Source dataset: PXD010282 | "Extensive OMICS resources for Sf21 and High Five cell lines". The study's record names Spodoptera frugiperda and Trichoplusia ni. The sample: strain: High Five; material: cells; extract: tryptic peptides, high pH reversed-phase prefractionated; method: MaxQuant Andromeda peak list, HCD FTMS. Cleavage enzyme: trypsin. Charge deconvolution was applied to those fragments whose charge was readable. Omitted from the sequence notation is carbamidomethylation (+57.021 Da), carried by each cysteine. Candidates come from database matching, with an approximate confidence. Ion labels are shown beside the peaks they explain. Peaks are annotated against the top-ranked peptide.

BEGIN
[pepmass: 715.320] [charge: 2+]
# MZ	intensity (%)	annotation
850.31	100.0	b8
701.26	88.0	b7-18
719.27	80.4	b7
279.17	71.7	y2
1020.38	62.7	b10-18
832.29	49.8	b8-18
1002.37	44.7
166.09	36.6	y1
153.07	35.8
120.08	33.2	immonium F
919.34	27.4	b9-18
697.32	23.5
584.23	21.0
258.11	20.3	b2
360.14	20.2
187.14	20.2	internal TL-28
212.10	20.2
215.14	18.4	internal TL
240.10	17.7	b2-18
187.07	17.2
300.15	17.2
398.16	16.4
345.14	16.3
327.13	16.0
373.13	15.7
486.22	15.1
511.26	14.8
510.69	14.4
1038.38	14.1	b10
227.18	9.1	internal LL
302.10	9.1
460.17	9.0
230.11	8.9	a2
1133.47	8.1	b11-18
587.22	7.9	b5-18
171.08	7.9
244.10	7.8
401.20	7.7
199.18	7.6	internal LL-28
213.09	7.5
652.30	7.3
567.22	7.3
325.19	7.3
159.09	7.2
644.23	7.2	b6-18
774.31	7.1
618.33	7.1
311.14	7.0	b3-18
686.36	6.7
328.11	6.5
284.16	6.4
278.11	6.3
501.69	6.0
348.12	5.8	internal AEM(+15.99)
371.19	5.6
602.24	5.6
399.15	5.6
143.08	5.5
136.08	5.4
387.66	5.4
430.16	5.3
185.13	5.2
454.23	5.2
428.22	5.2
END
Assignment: EQAEM(+15.99)GGMSTLLF (confidence 99%)
Mods: oxidation on M5
Elemental formula: C60H96N14O22S2
Calculated monoisotopic mass: 1428.6265 Da
Observed mass: 1428.625 Da